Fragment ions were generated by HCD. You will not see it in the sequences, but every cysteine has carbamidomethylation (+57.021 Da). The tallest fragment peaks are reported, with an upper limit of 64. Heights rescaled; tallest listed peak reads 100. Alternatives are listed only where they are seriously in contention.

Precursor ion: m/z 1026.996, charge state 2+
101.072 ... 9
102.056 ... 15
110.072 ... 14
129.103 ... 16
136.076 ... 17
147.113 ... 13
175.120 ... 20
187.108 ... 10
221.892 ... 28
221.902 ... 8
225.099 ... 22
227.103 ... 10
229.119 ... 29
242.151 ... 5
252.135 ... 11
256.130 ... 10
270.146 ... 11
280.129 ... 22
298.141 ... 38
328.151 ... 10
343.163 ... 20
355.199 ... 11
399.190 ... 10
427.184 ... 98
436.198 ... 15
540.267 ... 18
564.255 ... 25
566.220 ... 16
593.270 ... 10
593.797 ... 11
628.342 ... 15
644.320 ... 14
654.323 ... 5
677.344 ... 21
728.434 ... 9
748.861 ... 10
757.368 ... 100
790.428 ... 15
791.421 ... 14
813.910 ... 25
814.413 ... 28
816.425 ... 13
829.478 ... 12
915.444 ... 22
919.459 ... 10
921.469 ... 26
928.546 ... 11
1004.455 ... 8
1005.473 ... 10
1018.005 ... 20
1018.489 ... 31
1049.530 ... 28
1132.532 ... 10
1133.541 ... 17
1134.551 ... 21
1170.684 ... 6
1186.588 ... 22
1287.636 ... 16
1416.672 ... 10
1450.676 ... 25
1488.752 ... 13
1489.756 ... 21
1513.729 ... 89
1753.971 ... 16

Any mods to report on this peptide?
Yes. The peptide carries the following: cyclisation to pyroglutamate on the N-terminus.

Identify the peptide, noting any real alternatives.
(-17.03)-QSVELPETHQMLLQTCR
Probability: 99%
Next best: none

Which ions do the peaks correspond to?
757.368 is y12^2+ | 427.184 is b4 | 1513.729 is y12 | 298.141 is b3 | 1018.489 is parent-NH3^2+ | 229.119 is internal-VE | 1049.530 is y8 | 814.413 is y13^2+ isotope | 921.469 is y7 | 564.255 is y4 | 813.910 is y13^2+ | 280.129 is b3-H2O | 1186.588 is y9 | 1489.756 is b13 | 677.344 is y5 | 1018.005 is parent-H2O^2+ | 175.120 is y1 | 540.267 is b5 | 1287.636 is y10 | 436.198 is y3 | 790.428 is y6 | 102.056 is E immonium | 110.072 is H immonium | 644.320 is y10^2+ | 270.146 is a3 | 593.797 is y9^2+ | 227.103 is internal-PE | 328.151 is internal-PET | 399.190 is a4 | 1416.672 is y11 | 187.108 is internal-SV | 748.861 is y12-NH3^2+ | 1132.532 is b10 | 919.459 is y15-NH3^2+ | 593.270 is internal-PETHQ | 101.072 is Q immonium | 242.151 is internal-LQ

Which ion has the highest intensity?
The annotation at m/z 757.368 is y12^2+, which stands for the last 12 residues (PETHQMLLQTCR), charge 2+.

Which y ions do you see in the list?
y1, y3, y4, y5, y6, y7, y8, y9, y10, y11, y12 and y13.

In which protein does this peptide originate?
Short-chain specific acyl-CoA dehydrogenase, mitochondrial (ACADS, P16219), residues 30 to 46.